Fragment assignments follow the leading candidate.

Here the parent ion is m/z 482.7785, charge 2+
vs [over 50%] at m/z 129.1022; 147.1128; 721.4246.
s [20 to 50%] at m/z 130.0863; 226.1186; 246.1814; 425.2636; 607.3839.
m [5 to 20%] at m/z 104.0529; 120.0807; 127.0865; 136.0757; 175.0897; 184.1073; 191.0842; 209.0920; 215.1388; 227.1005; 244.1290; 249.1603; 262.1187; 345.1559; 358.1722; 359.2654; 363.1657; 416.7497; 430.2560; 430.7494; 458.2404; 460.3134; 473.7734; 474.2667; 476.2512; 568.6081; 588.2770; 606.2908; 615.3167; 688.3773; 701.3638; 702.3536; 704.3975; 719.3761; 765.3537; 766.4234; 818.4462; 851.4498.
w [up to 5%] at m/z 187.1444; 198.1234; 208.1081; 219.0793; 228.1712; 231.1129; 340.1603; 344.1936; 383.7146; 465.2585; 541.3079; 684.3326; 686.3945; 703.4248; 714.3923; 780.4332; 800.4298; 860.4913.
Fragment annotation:
- 147.1128: y1 +K
- 246.1814: y2 +V
- 359.2654: y3 +I
- 460.3134: y4 +T
- 607.3839: y5 +F
- 721.4246: y6 +N
- 425.2636: y7^2+ +K
- 244.1290: b2 +DK
- 358.1722: b3 +N
- 606.2908: b5 +FT
- 719.3761: b6 +I
- 818.4462: b7 +V
- 129.1022: y1-18
- 130.0863: y1-17
- 228.1712: y2-18
- 704.3975: y6-17
- 416.7497: y7-17^2+
- 226.1186: b2-18
- 227.1005: b2-17
- 340.1603: b3-18
- 588.2770: b5-18
- 701.3638: b6-18
- 800.4298: b7-18
- 473.7734: precursor-18^2+
- 474.2667: precursor-17^2+
- 187.1444: int TI-28
- 215.1388: int TI
- 262.1187: int NF
- 345.1559: int NFT-18
- 363.1657: int NFT
- 476.2512: int NFTI
- 120.0807: F immonium
Match: DKNFTIVK (confidence 99%)
Formula: C44H73N11O13
Theoretical neutral mass: 963.5389 Da
Explained intensity: 69%
Backbone bonds with an ion: 7 of 7
From protein: Acetyl-coenzyme A carboxylase carboxyl transferase subunit alpha (accA, F0RH11)
Position in protein: 276-283
Precursor neutral mass: 963.542 Da
Residues whose order the peaks leave open: none

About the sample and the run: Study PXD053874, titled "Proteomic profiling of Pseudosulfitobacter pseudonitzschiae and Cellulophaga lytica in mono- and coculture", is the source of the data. Species in the dataset: Cellulophaga lytica and Pseudosulfitobacter pseudonitzschiae. Experimental condition: material: cells from agar colonies; medium: RMAR agar (1.2% agar). Protease for the digest: trypsin. Recorded with HCD fragmentation (instrument: Orbitrap Exploris 480).